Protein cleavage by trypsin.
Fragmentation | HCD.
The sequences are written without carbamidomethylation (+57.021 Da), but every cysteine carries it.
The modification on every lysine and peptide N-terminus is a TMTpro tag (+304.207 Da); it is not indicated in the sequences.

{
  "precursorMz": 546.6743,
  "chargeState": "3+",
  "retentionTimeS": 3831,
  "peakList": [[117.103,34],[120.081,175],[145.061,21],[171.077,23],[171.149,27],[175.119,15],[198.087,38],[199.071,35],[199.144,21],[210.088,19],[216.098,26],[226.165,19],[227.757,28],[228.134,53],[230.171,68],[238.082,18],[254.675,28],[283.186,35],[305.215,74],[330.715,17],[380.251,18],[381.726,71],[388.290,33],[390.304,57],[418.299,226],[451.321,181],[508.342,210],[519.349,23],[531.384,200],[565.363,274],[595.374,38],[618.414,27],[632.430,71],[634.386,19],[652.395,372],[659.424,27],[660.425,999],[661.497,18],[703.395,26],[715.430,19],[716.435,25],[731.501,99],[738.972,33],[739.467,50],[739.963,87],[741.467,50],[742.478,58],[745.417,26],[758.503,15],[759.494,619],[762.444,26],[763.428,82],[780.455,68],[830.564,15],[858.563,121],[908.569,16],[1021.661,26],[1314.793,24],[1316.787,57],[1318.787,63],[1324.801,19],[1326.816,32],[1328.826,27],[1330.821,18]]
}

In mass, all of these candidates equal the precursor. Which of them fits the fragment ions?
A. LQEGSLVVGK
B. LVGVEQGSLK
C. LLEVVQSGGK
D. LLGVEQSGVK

The answer is C. Matched fragment ions of the b and y series: 5 for A, 3 for B, 13 for C and 4 for D.

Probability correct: 0.99
Interpreted peaks:
145.061 int. SG
171.149 int. VV-CO
198.087 int. QS-H2O
199.144 int. VV
216.098 int. QS
226.165 y1 2+
228.134 int. VQ
254.675 y2 2+
283.186 y3 2+
305.215 whole tag
381.726 y5-H2O 2+
390.304 a1
418.299 b1
451.321 y1
508.342 y2
531.384 b2
565.363 y3
632.430 a3
634.386 y4-H2O
652.395 y4
660.425 b3
731.501 a4
759.494 b4
762.444 y5-H2O
763.428 y5-NH3
780.455 y5
830.564 a5
858.563 b5